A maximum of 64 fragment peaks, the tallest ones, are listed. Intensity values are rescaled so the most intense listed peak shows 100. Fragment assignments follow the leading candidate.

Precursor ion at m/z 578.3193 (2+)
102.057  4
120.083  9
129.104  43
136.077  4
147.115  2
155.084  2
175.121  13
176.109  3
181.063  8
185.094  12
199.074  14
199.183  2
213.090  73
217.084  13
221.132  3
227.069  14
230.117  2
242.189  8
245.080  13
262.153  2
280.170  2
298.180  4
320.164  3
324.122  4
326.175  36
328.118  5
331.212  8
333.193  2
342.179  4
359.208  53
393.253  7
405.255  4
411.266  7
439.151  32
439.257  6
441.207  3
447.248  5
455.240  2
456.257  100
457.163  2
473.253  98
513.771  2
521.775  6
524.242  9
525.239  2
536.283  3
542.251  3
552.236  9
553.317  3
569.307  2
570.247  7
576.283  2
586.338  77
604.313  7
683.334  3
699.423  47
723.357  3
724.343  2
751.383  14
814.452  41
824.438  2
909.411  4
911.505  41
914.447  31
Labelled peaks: y1 +R 175.12 | y3 +GV 331.21 | y6 +GTD 604.31 | y7 +F 751.38 | y8 +Y 914.45 | y9^2 +K 521.78 | b2 +LK 242.19 | b3 +Y 405.26 | prec-H2O^2 569.31 | imm F 120.08 | imm Y 136.08
Putative peptide: LKYFGTDGVR [fairly confident, 90%]
Mods: none
Elemental formula: C53H82N14O15
Calculated monoisotopic mass: 1154.6084 Da
Mass error: +13.5 ppm
Share of listed intensity explained: 11%
Order not shown by the fragments: G5-D7, G8-V9
Likely interfering peptide: EDPDLINPSR/2 at m/z 578.29, with b2 245.08 | y2 262.15 | y3 359.21 | b4 457.16 | y4 473.25 | b5 570.25 | y5 586.34 | b6 683.33 | y6 699.42 | y7 814.45 | y8 911.51

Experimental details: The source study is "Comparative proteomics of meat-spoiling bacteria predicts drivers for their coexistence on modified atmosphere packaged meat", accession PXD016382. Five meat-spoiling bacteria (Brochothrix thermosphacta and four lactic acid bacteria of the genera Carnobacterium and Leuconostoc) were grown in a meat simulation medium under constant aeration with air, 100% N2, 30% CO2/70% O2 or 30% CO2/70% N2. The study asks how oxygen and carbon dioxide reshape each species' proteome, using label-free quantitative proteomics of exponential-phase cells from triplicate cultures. Sample conditions: material: bacterial cells; medium: meat simulation medium; time: exponential growth phase. Protease for the digest: trypsin. Which instrument and fragmentation? Q Exactive HF-X and HCD.